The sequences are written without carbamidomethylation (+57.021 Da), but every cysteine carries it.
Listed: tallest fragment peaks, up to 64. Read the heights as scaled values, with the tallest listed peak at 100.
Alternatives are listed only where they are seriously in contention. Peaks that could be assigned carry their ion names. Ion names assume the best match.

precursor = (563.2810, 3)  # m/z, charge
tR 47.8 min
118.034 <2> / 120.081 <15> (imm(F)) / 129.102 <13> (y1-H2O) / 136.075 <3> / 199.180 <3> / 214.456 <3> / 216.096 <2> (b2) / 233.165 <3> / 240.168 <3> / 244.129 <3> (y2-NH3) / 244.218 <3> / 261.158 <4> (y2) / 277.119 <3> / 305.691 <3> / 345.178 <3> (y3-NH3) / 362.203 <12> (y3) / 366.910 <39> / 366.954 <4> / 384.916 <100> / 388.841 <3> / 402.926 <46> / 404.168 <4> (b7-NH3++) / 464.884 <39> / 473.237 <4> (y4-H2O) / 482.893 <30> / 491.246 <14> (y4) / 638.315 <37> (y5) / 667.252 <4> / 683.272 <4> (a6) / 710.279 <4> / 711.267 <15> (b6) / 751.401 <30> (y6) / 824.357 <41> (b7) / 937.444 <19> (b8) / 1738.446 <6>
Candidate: SQEHNN(+0.98)LLIFETNK (confidence 0.55) or SQEHN(+0.98)NLLIFETNK (confidence 0.35)
The site of the modification is ambiguous.
From protein: Uncharacterized protein (GSPATT00001876001, A0D718)
Organism: Paramecium tetraurelia
Observed mass: 1686.821 Da

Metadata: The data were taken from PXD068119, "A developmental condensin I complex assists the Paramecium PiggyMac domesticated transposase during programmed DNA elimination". Source organism: Paramecium tetraurelia. Digestion of the proteins employed trypsin. Acquisition was done on timsTOF Pro 2.